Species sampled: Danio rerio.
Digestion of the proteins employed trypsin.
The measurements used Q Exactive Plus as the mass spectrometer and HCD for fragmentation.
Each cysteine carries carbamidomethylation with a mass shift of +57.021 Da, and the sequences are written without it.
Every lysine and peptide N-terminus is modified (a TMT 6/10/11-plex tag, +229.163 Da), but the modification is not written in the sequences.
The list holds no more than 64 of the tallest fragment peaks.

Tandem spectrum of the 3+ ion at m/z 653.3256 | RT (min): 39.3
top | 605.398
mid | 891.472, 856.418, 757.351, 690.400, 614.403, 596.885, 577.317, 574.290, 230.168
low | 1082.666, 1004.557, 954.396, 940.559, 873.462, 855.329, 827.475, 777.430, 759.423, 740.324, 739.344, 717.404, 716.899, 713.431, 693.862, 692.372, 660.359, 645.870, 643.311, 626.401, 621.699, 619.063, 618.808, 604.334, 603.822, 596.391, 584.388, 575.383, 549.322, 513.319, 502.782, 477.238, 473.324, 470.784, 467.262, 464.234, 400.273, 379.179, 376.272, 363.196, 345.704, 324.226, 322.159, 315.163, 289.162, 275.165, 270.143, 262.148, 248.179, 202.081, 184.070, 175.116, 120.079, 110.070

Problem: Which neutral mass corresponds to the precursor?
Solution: It comes to 1956.955 Da, via (m/z − 1.00728) × 3.

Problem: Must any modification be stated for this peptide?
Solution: Yes. To be listed: oxidation on M1 and phosphorylation on S10.

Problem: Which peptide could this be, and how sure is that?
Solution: M(ox)SIISNLVNS(ph)PNTSR
ID confidence: 99%

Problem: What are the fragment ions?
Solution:
y7-98: 757.351
b6: 891.472
y5: 574.290
b3: 577.317
b4: 690.400
y8-98: 856.418
tag ion: 230.168
b6-64: 827.475
y1: 175.116
b7: 1004.557
y7: 855.329
y6-98: 643.311
b5-18: 759.423
b2: 464.234
b5: 777.430
b7-64: 940.559
y8: 954.396
y7-98^2: 379.179
b3-64: 513.319
y3: 363.196
y2: 262.148
b6-18: 873.462
y6-98^2: 322.159
b4-64: 626.401
y13-17^2: 739.344
int(ISN): 315.163
b5-64: 713.431
a3: 549.322
y4: 477.238